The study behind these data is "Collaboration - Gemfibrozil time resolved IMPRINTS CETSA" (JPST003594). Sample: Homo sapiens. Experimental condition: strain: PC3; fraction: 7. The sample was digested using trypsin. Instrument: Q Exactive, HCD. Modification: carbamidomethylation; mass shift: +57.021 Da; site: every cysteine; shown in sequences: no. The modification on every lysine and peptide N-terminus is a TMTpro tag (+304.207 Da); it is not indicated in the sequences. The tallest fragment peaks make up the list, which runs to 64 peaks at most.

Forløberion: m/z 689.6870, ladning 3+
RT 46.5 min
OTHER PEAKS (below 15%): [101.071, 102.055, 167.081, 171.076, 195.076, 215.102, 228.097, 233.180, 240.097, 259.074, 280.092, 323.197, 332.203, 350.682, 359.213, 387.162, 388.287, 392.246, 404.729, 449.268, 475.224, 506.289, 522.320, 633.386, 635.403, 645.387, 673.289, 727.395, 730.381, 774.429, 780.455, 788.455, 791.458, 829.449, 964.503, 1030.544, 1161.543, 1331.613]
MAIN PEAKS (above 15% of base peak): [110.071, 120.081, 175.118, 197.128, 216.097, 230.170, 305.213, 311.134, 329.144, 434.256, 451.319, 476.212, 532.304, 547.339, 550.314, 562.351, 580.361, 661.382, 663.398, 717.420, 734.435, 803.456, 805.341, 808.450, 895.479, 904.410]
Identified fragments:
ion	m/z
imm(Q)	101.071
imm(E)	102.055
imm(F)	120.081
cleaved tag	305.213
b1	434.256
y1	451.319
b2	547.339
y2-H2O	562.351
y2	580.361
a3	633.386
b3	661.382
y3-CH4SO	663.398
y3	727.395
a4	780.455
y4-CH4SO	791.458
b4	808.450
b5	895.479
b6-H2O	964.503
Candidate: ELNFSSTEQM(+15.99)EK
Confidence in the match: confident
Modifications: oxidation on M10
Chemical formula: C76[13C]14H145N17[15N]4O31S
Calculated mass: 2066.0487 Da
Bonds covered: 8 of 11
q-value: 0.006
Source protein: Retinal rod rhodopsin-sensitive cGMP 3',5'-cyclic phosphodiesterase subunit delta (PDE6D, O43924)
Precursor neutral mass: 2066.039 Da
Stretches of unproven order: S6-Q9